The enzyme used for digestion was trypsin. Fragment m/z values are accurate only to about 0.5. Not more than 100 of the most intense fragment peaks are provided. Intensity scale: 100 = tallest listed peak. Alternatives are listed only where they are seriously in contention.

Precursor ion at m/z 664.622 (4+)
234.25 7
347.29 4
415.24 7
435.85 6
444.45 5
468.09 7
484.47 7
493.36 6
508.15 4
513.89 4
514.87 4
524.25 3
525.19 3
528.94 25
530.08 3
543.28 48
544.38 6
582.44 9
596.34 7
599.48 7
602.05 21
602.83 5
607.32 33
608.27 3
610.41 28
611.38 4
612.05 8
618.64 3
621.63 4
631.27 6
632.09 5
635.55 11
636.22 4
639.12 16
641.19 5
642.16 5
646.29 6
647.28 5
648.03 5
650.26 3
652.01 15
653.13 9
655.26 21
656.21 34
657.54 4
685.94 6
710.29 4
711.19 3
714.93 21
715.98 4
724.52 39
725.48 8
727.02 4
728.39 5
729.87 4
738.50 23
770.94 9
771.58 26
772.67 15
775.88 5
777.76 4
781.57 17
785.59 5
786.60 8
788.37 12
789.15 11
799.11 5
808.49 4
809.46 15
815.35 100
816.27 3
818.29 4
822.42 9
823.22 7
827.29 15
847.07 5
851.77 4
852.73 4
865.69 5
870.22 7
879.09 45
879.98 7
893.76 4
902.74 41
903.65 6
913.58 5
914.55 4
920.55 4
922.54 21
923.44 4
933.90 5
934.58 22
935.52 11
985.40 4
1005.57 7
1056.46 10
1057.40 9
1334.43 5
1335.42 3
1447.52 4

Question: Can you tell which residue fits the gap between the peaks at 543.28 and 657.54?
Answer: The distance between the peaks is 114.26, which fits the residue mass of asparagine (N), 114.04.

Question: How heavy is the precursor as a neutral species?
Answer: The calculation (m/z − 1.00728) × 4 returns 2654.459 Da.

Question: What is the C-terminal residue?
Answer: Arginine, R.

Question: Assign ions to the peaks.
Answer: 543.28 [y(5)] | 657.54 [y(6)] | 656.21 [y(12)^2] | 770.94 [y(14)^2] | 652.01 [y(18)^3] | 714.93 [y(20)^3] | 781.57 [y(22)^3] | 729.87 [b(14)^2] | 738.50 [y(21)^3 or b(21)^3] | 786.60 [b(15)^2 or y(7)] | 815.35 [y(23)^3 or b(16)^2] | 544.38 [y(5) isotope]

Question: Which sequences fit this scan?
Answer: VLTEASTTGRVDDLLGLKENVIVGR
Assignment confidence: 0.99